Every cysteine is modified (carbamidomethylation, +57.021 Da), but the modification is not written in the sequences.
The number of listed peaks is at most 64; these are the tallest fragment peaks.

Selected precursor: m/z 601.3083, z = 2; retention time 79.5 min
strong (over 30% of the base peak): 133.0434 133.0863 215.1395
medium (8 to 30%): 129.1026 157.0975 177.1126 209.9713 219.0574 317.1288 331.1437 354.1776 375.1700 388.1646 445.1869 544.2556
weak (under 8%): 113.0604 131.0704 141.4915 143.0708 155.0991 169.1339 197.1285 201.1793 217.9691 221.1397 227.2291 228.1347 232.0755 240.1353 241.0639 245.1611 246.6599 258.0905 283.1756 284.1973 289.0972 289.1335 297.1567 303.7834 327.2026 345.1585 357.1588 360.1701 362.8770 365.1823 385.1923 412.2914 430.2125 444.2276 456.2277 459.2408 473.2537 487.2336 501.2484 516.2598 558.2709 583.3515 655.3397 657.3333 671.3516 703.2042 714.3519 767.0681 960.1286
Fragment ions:
215.1395	y2 +PV
375.1700	y3 +C
157.0975	b1 +(carb)-L
228.1347	b2 +A
388.1646	b3 +C
445.1869	b4 +G
544.2556	b5 +V
657.3333	b6 +I
197.1285	y2-18
357.1588	y3-18
129.1026	a1
360.1701	a3
516.2598	a5
232.0755	AC internal
258.0905	CP internal
284.1973	IGI internal
289.0972	ACG internal
317.1288	CGV internal
327.2026	GVIG internal
331.1437	GIC internal
430.2125	CGVI internal
444.2276	IGIC internal
133.0434	imm(C(cam))
Best match: (carb)-LACGVIGICPV - 90%
Modifications: carbamylation on the N-terminus
Molecular formula: C51H88N14O15S2
Matched intensity: 58%
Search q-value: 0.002
Order taken from the database: G7-I8, P10-V11

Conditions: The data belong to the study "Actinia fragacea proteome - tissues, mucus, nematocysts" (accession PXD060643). The sample was taken from Actinia fragacea. Conditions of this sample: extract: SDT buffer protein extract, trypsin digest. The proteins had been digested by trypsin. How were the spectra acquired? On Q Exactive HF, using HCD.